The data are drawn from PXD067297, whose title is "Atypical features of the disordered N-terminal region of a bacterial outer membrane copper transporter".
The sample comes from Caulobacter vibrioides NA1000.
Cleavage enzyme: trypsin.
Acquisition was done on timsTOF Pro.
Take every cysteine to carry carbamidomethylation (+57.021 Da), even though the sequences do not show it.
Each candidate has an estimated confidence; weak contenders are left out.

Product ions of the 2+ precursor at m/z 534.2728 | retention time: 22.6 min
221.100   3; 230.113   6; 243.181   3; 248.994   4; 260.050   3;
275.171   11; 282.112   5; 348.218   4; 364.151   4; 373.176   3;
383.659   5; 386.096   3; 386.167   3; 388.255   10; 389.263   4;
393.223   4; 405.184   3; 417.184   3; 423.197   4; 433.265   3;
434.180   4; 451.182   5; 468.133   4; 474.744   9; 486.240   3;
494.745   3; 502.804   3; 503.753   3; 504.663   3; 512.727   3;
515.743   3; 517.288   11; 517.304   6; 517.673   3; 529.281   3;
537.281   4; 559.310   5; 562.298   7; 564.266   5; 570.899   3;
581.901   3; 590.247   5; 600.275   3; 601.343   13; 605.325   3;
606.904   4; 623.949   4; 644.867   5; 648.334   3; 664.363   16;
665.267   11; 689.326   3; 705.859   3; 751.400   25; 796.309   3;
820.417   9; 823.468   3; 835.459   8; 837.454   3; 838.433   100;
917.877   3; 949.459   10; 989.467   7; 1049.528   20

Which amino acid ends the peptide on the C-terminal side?
Lysine (K)

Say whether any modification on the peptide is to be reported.
The answer is no.

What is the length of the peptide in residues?
A total of 10 residues.

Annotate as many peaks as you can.
275.171: y_3
388.255: y_4
517.304: y_5
664.363: y_6
751.400: y_7
838.433: y_8
230.113: b_2
820.417: y_8-H2O
949.459: y_9-NH3
474.744: y_9-H2O(2+)
386.167: b_4-H2O
364.151: internal SFE
451.182: internal SSFE

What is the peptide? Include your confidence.
- TQSSFELAGK: 99%

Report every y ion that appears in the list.
y3, y4, y5, y6, y7 and y8.

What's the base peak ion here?
The peak at m/z 838.433 is the ion y_8, which here means the last 8 residues (SSFELAGK), charge 1+.

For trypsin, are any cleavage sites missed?
There are none.